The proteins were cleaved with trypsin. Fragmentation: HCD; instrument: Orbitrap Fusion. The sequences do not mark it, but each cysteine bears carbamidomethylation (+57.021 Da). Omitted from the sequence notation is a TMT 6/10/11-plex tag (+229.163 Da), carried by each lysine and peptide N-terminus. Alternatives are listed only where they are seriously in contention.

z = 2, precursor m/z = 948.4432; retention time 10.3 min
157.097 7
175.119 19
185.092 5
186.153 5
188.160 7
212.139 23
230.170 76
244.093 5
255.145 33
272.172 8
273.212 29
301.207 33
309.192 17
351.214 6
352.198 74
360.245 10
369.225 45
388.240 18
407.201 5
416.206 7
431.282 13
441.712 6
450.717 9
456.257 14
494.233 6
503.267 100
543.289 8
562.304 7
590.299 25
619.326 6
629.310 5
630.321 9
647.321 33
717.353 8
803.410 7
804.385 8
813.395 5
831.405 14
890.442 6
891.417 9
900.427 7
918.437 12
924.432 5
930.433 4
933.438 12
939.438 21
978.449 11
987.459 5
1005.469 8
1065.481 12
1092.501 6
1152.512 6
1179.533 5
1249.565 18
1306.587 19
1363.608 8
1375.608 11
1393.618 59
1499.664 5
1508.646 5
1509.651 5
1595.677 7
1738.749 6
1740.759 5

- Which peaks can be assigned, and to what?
  175.119: y1 +R
272.172: y2 +P
369.225: y3 +P
456.257: y4 +S
543.289: y5 +S
630.321: y6 +S
717.353: y7 +S
804.385: y8 +S
891.417: y9 +S
978.449: y10 +S
1065.481: y11 +S
1152.512: y12 +S
1249.565: y13 +P
1306.587: y14 +G
1393.618: y15 +S
1508.646: y16 +D
1595.677: y17 +S
301.207: b1 +A
388.240: b2 +S
503.267: b3 +D
590.299: b4 +S
647.321: b5 +G
831.405: b7 +PS
918.437: b8 +S
1005.469: b9 +S
1092.501: b10 +S
1179.533: b11 +S
255.145: y2-NH3
351.214: y3-H2O
352.198: y3-NH3
1375.608: y15-H2O
629.310: b5-H2O
813.395: b7-H2O
900.427: b8-H2O
987.459: b9-H2O
1509.651: b15-H2O
273.212: a1
360.245: a2
562.304: a4
619.326: a5
803.410: a7
890.442: a8
939.438: precursor-H2O++
157.097: internal PS-CO
185.092: internal PS
230.170: tag ion

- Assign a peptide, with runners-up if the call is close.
  ASDSGPSSSSSSSSSPPR (near certain, 99%)

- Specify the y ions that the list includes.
  y1, y2, y3, y4, y5, y6, y7, y8, y9, y10, y11, y12, y13, y14, y15, y16 and y17.